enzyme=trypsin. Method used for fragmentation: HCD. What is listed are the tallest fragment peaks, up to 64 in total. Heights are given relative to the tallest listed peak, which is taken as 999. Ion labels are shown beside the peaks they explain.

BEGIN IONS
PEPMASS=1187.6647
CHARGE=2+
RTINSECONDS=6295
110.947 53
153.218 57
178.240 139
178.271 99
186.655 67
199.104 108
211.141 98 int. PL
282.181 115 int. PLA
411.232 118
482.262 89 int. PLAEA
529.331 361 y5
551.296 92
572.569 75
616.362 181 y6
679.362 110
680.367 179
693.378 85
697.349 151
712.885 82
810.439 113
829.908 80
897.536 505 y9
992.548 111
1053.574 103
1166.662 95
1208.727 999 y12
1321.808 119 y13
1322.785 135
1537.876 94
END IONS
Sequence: SAPTPLAEASQIPTIPALSPLTAK (confidence 60%); alternatively anything else (confidence 40%)
Precursor neutral mass: 2373.315 Da